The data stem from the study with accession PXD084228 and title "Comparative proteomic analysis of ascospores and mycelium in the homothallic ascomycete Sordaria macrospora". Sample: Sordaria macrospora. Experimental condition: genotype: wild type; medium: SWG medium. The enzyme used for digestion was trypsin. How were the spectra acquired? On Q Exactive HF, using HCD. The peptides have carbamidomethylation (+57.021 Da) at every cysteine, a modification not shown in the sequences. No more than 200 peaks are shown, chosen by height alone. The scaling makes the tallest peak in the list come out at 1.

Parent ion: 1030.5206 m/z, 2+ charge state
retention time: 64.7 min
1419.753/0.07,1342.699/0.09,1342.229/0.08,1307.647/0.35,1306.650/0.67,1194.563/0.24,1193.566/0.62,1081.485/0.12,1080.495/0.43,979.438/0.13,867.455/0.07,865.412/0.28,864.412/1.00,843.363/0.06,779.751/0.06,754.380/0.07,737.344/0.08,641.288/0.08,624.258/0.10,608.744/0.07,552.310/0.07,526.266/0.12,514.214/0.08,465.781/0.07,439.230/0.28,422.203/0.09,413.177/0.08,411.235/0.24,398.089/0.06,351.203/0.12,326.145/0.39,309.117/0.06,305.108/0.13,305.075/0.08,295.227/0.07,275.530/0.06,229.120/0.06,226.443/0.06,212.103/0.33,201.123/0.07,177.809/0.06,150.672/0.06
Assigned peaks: 351.203 -> y3; 864.412 -> y8; 979.438 -> y9; 1080.495 -> y10; 1193.566 -> y11; 1306.650 -> y12; 1419.753 -> y13; 229.120 -> b2; 641.288 -> b6; 754.380 -> b7; 867.455 -> b8; 624.258 -> b6-NH3; 737.344 -> b7-NH3; 201.123 -> a2; 212.103 -> PN internal; 326.145 -> PNN internal; 413.177 -> SPNN internal; 439.230 -> PNNI internal; 514.214 -> PETAD internal; 865.412 -> y8 iso1; 1194.563 -> y11 iso1; 1307.647 -> y12 iso1
Assignment: DISPNNIIITDPETADGFK (high, 90%)
Mods: none
Matched intensity: 77%
Bonds covered: 8 of 18
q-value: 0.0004
From protein: EKC/KEOPS complex subunit BUD32 (SMACR_07583, A0A8S8ZHZ3)
Protein positions: 21-39
Species: Sordaria macrospora
Stretches of unproven order: D1-I2, S3-N6, P12-D16, G17-K19